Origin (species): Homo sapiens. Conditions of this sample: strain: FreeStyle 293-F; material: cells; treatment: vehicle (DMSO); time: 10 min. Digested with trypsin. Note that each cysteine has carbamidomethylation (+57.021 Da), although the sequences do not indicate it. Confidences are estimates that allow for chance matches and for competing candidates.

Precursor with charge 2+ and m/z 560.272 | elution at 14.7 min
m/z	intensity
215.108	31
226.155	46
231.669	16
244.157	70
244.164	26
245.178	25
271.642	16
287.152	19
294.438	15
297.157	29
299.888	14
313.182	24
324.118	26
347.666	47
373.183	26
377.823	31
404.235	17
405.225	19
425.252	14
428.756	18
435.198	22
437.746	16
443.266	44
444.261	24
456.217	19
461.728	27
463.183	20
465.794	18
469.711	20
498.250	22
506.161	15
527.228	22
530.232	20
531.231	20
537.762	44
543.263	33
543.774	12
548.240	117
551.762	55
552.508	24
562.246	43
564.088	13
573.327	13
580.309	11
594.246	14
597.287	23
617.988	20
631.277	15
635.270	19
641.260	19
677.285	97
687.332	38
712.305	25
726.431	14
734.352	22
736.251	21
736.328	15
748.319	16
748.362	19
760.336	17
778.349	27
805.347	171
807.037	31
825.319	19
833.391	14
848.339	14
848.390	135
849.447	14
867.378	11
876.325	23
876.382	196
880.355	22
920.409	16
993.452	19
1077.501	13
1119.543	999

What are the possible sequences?
FREDEQAPK (prob. 98%)

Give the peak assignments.
1119.543 is precursor | 876.382 is b(7) | 805.347 is b(6) | 848.390 is a(7) | 548.240 is b(4) | 677.285 is b(5) | 551.762 is precursor-NH3(2+) | 226.155 is y(2)-H2O | 443.266 is y(4) | 687.332 is y(6) | 297.157 is int. QAP | 244.164 is y(2) | 530.232 is b(4)-H2O | 287.152 is b(2)-NH3 | 405.225 is a(3) | 425.252 is y(4)-H2O

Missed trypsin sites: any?
1 found, after R2.

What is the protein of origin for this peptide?
Protein CASC3 (CASC3, O15234), residues 223 to 231.

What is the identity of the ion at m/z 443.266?
The peak at m/z 443.266 is the ion y(4), which here means the last 4 residues (QAPK), charge 1+.